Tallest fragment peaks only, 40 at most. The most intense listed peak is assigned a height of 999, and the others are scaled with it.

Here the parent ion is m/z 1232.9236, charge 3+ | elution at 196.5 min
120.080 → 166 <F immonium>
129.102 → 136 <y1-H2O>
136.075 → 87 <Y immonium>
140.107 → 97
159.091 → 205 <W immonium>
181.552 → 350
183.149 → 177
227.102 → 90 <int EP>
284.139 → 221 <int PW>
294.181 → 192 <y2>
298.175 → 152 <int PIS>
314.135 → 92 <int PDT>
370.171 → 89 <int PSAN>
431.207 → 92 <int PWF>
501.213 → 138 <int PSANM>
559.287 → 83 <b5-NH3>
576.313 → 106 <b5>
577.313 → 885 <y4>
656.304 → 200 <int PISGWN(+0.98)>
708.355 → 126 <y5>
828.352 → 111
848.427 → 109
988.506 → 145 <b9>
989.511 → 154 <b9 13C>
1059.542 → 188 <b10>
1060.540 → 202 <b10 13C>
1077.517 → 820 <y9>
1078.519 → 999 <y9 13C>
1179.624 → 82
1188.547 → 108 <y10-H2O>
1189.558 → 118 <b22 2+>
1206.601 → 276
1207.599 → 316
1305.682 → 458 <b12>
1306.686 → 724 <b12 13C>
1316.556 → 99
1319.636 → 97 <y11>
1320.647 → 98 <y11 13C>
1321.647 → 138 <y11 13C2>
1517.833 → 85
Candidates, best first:
1. KIGYNPDTVAFVPISGWN(+0.98)GDNMLEPSANMPWFK [leaning, 75%]
2. KIGYNPDTVAFVPISGWNGDN(+0.98)MLEPSANMPWFK [doubtful, 10%]
Neutral mass: 3695.749 Da

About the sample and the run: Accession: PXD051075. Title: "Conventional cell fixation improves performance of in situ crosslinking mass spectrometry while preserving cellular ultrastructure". The study covers Escherichia coli and Homo sapiens. Experimental condition: strain: A549; material: cells; treatment: no fixation; dose: 1 mM labeling reagent; time: 30 min labeling; medium: Ham's F-12K with 10% FBS. The peptides result from digestion with trypsin. Acquisition: HCD on Orbitrap Eclipse.